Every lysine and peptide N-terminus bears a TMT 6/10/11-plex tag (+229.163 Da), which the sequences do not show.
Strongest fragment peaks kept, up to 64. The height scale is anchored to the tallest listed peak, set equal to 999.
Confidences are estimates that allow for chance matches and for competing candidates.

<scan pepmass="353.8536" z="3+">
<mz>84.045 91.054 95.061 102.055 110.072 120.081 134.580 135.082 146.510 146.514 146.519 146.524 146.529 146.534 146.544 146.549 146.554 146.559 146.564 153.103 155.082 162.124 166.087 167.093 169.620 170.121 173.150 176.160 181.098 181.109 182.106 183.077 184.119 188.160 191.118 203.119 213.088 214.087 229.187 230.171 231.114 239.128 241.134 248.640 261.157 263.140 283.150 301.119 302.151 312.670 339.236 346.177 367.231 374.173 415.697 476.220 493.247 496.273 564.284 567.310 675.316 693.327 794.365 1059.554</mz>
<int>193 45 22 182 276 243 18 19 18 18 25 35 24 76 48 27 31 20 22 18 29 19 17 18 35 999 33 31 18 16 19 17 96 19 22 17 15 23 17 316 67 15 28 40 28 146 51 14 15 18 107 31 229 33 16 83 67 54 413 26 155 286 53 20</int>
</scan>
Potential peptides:
  HEQVGNF (confidence 60%)
Observed mass: 1058.539 Da
Annotated peaks: 166.087 [y1]; 564.284 [y5]; 693.327 [y6]; 367.231 [b1]; 184.119 [b1²⁺]; 496.273 [b2]; 248.640 [b2²⁺]; 312.670 [b3²⁺]; 675.316 [y6-H2O]; 339.236 [a1]; 1059.554 [parent]; 84.045 [E-H2O immonium]; 102.055 [E immonium]; 110.072 [H immonium]; 120.081 [F immonium]; 230.171 [intact tag]

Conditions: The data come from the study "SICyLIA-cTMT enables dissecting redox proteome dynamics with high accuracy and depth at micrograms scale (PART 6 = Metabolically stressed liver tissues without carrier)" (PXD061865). The sample under study is from Mus musculus. Liver lysed in SDS buffer with light IAA; reversible oxidations reduced with DTT and alkylated with heavy IAA; TCA precipitation, Lys-C/trypsin digestion, TMT labelling, high-pH reverse-phase fractionation, nano-LC-MS/MS on Orbitrap Fusion Lumos; MaxQuant. The sample: strain: C57BL/6J background; material: liver; tmt channels: wild type and ob/ob mouse livers. Proteins were digested with trypsin. The instrument was Orbitrap Fusion Lumos. Processing: isotope clusters collapsed and converted to charge 1; other peaks left as measured.